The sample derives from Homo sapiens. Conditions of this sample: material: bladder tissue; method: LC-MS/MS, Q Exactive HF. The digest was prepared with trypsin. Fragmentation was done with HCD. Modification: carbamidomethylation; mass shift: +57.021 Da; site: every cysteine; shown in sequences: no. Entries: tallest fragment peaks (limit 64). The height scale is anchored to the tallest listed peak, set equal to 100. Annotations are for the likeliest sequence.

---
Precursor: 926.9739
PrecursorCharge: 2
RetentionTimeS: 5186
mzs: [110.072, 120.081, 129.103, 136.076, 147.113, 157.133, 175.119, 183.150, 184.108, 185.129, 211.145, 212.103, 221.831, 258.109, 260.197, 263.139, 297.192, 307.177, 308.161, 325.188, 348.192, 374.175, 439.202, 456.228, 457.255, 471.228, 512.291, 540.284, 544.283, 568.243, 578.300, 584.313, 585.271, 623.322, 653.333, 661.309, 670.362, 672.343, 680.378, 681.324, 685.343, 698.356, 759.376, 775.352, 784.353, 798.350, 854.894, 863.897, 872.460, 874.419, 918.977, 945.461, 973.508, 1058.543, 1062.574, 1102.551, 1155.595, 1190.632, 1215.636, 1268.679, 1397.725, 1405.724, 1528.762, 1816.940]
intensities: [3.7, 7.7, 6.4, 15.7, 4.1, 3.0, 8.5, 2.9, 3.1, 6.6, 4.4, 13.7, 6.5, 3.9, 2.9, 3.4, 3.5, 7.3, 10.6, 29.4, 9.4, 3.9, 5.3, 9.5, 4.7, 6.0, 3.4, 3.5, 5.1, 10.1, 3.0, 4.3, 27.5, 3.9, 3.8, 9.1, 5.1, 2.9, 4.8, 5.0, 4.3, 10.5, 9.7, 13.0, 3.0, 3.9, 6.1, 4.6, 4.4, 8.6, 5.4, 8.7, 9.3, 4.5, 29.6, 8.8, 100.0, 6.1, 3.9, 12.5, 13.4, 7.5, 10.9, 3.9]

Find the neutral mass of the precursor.
The calculation (m/z − 1.00728) × 2 returns 1851.933 Da.

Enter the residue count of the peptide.
Its length is 17 residues.

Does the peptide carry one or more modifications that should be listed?
Negative.

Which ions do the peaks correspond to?
175.12 -> y1 +R; 661.31 -> y6; 775.35 -> y7 +N; 874.42 -> y8 +V; 945.46 -> y9 +A; 1058.54 -> y10 +L; 1155.60 -> y11 +P; 578.30 -> y11(2+); 1268.68 -> y12 +L; 1397.73 -> y13 +E; 1528.76 -> y14 +M; 212.10 -> b2 +NP; 325.19 -> b3 +L; 456.23 -> b4 +M; 585.27 -> b5 +E; 698.36 -> b6 +L; 307.18 -> b3-18; 308.16 -> b3-17; 439.20 -> b4-17; 568.24 -> b5-17; 681.32 -> b6-17; 184.11 -> a2; 297.19 -> a3; 670.36 -> a6; 157.13 -> int LA-28; 183.15 -> int PL-28; 185.13 -> int LA; 211.15 -> int PL; 374.18 -> int LME; 471.23 -> int PLME; 584.31 -> int PLMEL

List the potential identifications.
NPLMELPLAVNPTGCAR
Match probability: 99%

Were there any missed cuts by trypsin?
No.